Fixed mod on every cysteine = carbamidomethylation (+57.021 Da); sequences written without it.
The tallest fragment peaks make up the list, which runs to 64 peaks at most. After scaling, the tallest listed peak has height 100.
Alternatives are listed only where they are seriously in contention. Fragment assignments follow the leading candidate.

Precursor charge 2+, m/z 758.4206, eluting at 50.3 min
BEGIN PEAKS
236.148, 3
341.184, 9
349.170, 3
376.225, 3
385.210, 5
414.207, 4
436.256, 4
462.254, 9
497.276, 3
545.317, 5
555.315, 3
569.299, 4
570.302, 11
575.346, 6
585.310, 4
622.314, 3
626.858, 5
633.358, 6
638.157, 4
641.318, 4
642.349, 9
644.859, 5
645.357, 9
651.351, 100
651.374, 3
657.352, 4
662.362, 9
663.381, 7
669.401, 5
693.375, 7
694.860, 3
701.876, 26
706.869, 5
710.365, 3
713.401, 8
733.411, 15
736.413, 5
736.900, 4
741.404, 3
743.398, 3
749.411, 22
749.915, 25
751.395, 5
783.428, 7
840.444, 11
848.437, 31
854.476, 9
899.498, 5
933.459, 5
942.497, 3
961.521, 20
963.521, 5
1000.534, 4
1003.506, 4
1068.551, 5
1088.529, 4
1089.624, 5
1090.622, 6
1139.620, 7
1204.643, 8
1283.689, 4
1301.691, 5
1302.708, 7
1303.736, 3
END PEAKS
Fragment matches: y3 at 349.170, y4 at 462.254, y10²⁺ at 545.317, b5 at 555.315, y12²⁺ at 645.357, b6-NH3 at 651.374, y6 at 662.362, y13-NH3²⁺ at 693.375, y13²⁺ at 701.876, y7 at 733.411, precursor-H2O²⁺ at 749.411, precursor-NH3²⁺ at 749.915, b7 at 783.428, y8 at 848.437, b8 at 854.476, y9 at 961.521, y10 at 1089.624, y10 isotope at 1090.622
Plausible peptides: {"LP(ox)AEKLDATVLDSK": "75%", "something else": "25%"}

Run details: Material from Adineta vaga was analysed. The protease here was trypsin. Recorded on timsTOF Pro.